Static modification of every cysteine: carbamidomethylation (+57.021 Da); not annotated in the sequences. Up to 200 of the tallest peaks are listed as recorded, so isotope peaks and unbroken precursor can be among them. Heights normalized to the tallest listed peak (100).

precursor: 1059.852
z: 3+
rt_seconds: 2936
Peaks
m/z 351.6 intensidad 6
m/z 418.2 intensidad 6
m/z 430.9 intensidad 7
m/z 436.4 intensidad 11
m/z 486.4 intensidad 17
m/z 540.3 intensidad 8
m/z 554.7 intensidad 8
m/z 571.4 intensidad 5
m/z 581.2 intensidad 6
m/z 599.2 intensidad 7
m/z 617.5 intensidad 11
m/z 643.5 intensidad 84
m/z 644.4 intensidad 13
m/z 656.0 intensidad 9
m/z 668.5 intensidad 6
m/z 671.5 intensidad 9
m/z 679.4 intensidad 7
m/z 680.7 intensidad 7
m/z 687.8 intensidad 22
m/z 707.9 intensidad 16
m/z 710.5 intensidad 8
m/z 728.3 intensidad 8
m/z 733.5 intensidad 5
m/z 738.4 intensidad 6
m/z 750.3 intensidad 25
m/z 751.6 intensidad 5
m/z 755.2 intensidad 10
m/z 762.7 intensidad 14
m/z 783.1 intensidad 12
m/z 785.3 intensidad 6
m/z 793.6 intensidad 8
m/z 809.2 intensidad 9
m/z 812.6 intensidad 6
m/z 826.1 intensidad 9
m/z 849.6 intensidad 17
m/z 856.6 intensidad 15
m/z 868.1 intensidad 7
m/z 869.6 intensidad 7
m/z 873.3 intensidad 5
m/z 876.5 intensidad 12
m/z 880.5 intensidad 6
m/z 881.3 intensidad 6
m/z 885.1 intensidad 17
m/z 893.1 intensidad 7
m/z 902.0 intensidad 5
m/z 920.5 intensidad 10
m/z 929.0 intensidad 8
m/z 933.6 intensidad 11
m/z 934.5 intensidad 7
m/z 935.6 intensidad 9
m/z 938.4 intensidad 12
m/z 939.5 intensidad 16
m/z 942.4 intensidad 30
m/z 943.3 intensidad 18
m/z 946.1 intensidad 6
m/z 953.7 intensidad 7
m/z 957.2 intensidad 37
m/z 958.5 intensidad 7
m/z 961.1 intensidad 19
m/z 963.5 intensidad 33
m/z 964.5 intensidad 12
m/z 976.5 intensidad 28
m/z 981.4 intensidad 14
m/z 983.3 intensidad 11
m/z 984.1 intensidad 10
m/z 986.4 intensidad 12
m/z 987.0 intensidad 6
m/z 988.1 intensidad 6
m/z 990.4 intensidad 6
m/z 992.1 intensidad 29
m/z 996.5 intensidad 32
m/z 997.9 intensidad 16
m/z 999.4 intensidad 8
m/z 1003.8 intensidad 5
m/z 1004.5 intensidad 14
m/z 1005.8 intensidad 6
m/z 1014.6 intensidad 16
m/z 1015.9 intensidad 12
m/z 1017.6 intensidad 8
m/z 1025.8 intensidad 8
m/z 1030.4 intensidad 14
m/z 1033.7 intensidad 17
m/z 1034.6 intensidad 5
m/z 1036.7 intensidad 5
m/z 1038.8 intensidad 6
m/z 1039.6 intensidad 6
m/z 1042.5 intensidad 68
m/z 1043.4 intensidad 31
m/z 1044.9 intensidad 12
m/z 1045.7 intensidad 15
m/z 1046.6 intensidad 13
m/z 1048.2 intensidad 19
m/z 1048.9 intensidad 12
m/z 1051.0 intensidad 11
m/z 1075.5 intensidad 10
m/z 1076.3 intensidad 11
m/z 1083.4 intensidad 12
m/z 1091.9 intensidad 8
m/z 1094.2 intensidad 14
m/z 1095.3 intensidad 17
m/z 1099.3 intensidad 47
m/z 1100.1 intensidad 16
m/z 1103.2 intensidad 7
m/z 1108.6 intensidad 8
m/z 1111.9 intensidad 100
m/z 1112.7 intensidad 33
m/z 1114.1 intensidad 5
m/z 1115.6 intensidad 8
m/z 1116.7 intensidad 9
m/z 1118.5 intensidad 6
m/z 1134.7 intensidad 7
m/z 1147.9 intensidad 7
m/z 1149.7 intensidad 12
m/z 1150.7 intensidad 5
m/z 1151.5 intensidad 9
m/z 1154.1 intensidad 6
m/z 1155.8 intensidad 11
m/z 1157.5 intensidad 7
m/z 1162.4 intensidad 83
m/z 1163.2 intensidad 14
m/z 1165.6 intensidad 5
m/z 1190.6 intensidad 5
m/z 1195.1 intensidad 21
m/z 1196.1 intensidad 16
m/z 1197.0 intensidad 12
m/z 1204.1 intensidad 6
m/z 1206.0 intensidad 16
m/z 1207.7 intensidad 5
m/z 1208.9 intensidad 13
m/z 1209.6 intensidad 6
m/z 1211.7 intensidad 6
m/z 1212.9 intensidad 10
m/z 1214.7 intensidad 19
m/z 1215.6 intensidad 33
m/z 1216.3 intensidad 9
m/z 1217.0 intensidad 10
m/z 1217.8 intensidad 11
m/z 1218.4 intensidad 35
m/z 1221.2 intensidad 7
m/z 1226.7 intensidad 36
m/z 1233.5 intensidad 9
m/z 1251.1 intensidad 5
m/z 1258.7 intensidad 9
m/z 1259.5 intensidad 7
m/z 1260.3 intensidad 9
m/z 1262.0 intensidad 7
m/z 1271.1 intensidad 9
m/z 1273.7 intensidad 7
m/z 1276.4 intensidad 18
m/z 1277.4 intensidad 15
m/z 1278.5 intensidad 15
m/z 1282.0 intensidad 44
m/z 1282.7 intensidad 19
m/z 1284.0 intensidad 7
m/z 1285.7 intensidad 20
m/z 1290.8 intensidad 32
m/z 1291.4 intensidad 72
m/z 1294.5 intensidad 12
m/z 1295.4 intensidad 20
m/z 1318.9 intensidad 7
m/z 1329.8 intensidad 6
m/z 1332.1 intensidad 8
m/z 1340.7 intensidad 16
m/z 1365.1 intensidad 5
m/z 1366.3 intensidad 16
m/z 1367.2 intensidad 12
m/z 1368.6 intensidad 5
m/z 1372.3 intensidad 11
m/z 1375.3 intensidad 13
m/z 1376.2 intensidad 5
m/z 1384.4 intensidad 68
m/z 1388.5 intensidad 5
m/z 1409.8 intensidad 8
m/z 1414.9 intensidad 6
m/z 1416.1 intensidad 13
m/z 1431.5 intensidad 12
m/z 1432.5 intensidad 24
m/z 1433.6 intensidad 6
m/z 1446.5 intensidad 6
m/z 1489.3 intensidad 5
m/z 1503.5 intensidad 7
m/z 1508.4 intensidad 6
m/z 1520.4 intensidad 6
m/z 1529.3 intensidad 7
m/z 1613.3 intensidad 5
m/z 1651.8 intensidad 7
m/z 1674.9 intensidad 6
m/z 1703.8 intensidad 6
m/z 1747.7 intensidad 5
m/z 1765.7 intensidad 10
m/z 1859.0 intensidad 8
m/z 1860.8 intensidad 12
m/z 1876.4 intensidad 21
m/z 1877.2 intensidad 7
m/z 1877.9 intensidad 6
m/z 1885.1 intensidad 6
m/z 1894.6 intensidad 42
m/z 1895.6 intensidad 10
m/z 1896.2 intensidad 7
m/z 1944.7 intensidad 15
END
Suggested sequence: EAINPTEILLTVDGM(ox)TGQESVNVANEFNR, 99%
Molecular formula: C134H217N37O50S
Theoretical neutral mass: 3176.5296 Da
Matched intensity: 15%
Bond coverage: 15 of 28
Protein match: Signal recognition particle protein (ffh, A0ABY6HA56)
Position in protein: 211-239
Observed mass: 3176.534 Da
Matched peaks: y19^2 1042.5, y20^2 1099.3, y8 963.5, y17^2 942.4, y18^2 992.1, y6 750.3, b23^2 1214.7, y16^2 885.1, y15^2 856.6, b9 981.4, y8+i 964.5, y14^2 783.1, y10 1149.7, y21^2 1155.8, y3 436.4, b7 755.2, b13 1409.8, y5 679.4, b7-NH3 738.4, y3-H2O 418.2, y27^2 1489.3, y10+i 1150.7

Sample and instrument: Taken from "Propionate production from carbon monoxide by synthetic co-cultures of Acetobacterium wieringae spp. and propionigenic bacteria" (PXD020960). Species in the dataset: Acetobacterium wieringae and Anaerotignum neopropionicum DSM 3847. Conditions of this sample: strain: Acetobacterium wieringae strain JM + Anaerotignum neopropionicum DSM 3847; material: cell pellet; treatment: carbon monoxide with 20 mM acetate; medium: basal medium with 1 mM formate, 0.1 g/L yeast extract, 20 mM acetate, CO/N2/CO2 (50:30:20) headspace; time: day 4; extract: SDS lysate, in-gel trypsin digest; fraction: gel slice 2. Digest: trypsin. For these measurements the instrument was LTQ Orbitrap and fragmentation was done by CID. The fragment scans are low resolution (about ±0.5 m/z).